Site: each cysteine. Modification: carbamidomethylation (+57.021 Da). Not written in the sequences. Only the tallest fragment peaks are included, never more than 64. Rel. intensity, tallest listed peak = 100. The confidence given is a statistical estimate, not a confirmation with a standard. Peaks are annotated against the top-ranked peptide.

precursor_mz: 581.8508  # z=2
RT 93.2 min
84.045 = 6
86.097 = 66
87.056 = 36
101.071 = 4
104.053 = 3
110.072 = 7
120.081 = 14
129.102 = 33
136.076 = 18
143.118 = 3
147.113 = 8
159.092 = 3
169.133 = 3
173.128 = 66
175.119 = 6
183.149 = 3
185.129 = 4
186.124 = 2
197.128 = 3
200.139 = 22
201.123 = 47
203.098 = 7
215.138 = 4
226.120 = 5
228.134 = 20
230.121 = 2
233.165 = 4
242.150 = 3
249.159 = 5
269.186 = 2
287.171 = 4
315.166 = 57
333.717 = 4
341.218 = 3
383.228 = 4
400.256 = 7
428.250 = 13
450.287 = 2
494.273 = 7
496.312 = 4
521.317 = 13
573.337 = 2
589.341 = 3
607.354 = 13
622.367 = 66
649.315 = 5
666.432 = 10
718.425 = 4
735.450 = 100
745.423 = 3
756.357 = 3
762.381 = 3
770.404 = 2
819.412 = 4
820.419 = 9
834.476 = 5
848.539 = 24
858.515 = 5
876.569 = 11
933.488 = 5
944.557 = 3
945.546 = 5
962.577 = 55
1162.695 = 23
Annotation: y1 +K 147.11, y3 +FR 450.29, y4 +A 521.32, y5 +T 622.37, y6 +L 735.45, y7 +I 848.54, y8 +N 962.58, b2 +SL 201.12, b3 +N 315.17, b4 +I 428.25, y1-H2O 129.10, y6-NH3 718.43, y8-NH3 945.55, a2 173.13, a3 287.17, a4 400.26, parent-NH3++ 573.34, parent 1162.70, internal-LT-H2O 197.13, internal-LN-CO 200.14, internal-LT 215.14, internal-LN 228.13, internal-LNI 341.22, imm L/I 86.10, imm N 87.06, imm F 120.08
Peptide call: SLNILTAFRK
Confidence: 0.99
Modified residues: none | Molecular formula: C53H91N15O14 | Precursor error: +0.0 ppm | Matched intensity: 78% | Bonds covered: 7 of 9 | Source protein: Endoplasmic reticulum resident protein 29 (Erp29, P52555) | Species: Rattus norvegicus | Residues the ladder does not order: S1-L2, F8-R9

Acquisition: The origin of the sample is Rattus norvegicus. The proteins underwent trypsin digestion. MS instrument: Q Exactive.